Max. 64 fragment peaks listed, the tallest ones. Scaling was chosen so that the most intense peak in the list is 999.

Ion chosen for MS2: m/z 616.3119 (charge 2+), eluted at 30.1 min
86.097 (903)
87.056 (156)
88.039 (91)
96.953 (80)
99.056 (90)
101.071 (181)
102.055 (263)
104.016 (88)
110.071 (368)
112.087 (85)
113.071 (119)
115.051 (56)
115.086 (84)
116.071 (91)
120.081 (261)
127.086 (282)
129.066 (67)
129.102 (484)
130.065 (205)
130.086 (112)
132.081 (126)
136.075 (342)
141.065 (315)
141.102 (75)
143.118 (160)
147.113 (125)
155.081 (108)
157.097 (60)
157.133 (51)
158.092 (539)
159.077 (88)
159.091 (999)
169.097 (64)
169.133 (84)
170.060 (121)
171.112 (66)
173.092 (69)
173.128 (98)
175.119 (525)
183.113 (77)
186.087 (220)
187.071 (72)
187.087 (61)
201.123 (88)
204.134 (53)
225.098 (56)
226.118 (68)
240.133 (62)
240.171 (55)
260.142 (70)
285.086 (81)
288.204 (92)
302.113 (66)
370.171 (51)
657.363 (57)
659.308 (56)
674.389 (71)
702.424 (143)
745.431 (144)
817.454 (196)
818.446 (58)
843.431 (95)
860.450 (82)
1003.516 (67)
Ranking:
* NAWDASQK(carb)IR [85%]
PTMs: carbamylation on K8
Formula: C52H82N18O17
Monoisotopic mass: 1230.6105 Da
Matched intensity: 41%
Bonds covered: 6 of 9
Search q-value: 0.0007
Observed mass: 1230.609 Da
Residues the ladder does not order: N1-A2, S6-K8
Assigned peaks:
- 175.119: y1
- 288.204: y2
- 674.389: y5
- 745.431: y6
- 860.450: y7
- 186.087: b2
- 657.363: y5-NH3
- 843.431: y7-NH3
- 87.056: a1
- 158.092: a2
- 86.097: L/I immonium
- 88.039: D immonium
- 101.071: Q immonium
- 112.087: R-NH3 immonium
- 159.091: W immonium

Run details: Proteins were digested with trypsin. Fragmentation technique: HCD.